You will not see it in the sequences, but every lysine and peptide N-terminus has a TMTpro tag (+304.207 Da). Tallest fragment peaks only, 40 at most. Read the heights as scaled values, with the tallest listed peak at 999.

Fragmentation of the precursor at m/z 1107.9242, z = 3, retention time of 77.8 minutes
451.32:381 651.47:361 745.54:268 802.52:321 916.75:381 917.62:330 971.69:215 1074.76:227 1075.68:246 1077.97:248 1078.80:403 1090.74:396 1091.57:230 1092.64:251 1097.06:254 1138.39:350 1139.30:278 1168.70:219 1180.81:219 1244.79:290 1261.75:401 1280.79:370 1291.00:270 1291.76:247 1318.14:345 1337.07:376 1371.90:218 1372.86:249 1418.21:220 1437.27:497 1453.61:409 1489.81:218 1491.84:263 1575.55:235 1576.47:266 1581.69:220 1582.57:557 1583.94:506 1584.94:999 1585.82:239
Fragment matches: 451.32 -> y1; 651.47 -> y3; 802.52 -> b5; 916.75 -> y13^2+; 1074.76 -> y16^2+; 1371.90 -> b22^2+
Rank 1: LATVISVWNSDTQNPYHQQALAEK
Chance of being right: 0.90
PTMs: only the fixed ones
Elemental formula: C136[13C]14H235N35[15N]4O45
Matched intensity: 15%
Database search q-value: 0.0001
Order not shown by the fragments: L1-I5, S6-W8, N9-D11, T12-L21

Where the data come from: The sample was taken from Homo sapiens. Conditions of this sample: strain: HEK293T; material: cultured cells; extract: AHA-labelled newly synthesized proteins, streptavidin enrichment. Protease for the digest: trypsin. The measurements used Orbitrap Fusion Lumos as the mass spectrometer and CID for fragmentation. Fragment masses are of low resolution, good to about 0.5 m/z.